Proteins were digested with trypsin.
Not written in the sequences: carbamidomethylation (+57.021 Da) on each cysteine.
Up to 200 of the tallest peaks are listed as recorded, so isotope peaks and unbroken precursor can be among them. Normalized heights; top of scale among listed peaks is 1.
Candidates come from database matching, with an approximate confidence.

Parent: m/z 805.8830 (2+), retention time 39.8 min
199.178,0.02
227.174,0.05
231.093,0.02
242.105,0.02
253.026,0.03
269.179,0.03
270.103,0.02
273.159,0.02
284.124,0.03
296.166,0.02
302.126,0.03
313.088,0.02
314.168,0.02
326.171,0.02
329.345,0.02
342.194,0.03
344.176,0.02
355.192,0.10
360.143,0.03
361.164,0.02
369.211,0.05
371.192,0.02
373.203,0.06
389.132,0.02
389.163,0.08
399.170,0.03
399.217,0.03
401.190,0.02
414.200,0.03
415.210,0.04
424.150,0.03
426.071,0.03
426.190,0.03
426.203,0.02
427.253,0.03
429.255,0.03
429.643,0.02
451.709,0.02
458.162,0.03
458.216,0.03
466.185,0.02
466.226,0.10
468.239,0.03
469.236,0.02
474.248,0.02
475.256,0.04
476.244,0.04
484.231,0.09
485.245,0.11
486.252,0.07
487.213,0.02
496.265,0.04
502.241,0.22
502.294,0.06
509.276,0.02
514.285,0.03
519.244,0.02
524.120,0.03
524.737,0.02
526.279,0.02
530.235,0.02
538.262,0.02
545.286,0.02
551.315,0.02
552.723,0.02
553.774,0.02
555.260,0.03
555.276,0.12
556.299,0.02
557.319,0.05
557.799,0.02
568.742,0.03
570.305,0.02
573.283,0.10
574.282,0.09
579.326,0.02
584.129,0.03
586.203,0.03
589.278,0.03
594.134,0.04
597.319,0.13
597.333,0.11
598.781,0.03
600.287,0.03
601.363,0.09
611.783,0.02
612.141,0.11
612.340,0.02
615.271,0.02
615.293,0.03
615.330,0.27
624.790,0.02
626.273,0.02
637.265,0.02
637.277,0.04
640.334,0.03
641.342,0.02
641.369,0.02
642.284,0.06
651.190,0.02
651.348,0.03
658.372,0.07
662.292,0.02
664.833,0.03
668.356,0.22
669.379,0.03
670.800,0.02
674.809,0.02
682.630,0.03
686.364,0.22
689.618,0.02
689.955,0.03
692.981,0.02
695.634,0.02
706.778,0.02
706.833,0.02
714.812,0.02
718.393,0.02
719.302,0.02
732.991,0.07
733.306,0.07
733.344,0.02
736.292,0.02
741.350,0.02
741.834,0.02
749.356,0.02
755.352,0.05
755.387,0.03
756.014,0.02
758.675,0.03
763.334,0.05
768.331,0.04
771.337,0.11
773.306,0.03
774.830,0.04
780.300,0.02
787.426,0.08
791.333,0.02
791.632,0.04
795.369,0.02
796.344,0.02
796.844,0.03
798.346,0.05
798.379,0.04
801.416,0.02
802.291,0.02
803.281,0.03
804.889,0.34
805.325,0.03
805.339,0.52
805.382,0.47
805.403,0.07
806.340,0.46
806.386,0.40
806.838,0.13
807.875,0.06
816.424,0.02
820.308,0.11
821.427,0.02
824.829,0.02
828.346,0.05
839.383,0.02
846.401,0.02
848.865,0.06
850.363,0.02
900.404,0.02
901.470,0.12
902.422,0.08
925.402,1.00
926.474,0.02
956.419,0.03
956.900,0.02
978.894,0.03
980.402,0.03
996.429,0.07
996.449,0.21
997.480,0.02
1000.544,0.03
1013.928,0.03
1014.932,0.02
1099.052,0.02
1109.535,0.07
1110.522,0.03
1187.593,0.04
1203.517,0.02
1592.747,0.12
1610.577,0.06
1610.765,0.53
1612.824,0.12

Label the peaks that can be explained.
555.260 -> y4, 642.284 -> y5 +S, 771.337 -> y6 +E, 828.346 -> y7 +G, 925.402 -> y8 +P, 996.449 -> y9 +A, 1109.535 -> y10 +L, 555.276 -> y10++, 749.356 -> y14++, 373.203 -> b4, 502.241 -> b5 +E, 615.330 -> b6 +L, 686.364 -> b7 +A, 355.192 -> b4-H2O, 484.231 -> b5-H2O, 597.319 -> b6-H2O, 668.356 -> b7-H2O, 658.372 -> a7, 1610.765 -> precursor, 284.124 -> PGE internal, 314.168 -> ELA internal, 326.171 -> TEL-H2O internal, 344.176 -> TEL internal, 389.163 -> SATE internal

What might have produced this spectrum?
LSATELAPGESCTFK, 0.99